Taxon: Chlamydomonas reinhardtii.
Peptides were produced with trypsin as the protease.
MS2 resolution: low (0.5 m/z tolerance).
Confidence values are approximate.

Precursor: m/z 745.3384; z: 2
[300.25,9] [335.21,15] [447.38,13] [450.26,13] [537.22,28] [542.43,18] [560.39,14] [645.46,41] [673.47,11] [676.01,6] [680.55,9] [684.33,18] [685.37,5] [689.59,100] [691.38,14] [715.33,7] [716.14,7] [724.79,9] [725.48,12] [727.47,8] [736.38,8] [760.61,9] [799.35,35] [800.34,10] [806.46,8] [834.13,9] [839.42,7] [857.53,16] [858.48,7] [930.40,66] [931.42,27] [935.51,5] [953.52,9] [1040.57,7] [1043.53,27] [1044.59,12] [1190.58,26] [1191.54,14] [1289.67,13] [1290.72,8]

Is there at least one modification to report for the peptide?
Yes, the peptide carries carbamidomethylation on C11.

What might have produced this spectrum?
- TVVFIMDFSDC[+57.0215]R (99%)

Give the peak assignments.
930.40 = y7 | 645.46 = y10^2 | 799.35 = y6 | 537.22 = y4 | 1043.53 = y8 | 931.42 = y7 M+1 | 1190.58 = y9 | 542.43 = b5-H2O | 684.33 = y5 | 335.21 = y2 | 1191.54 = y9 M+1 | 560.39 = b5 | 691.38 = b6 | 1289.67 = y10 | 450.26 = y3 | 447.38 = b4 | 1044.59 = y8 M+1 | 673.47 = b6-H2O | 800.34 = y6 M+1 | 953.52 = b8 | 300.25 = b3 | 806.46 = b7 | 736.38 = p-H2O^2 | 1290.72 = y10 M+1 | 1040.57 = b9 | 685.37 = y5 M+1 | 935.51 = b8-H2O

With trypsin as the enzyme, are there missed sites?
No missed sites.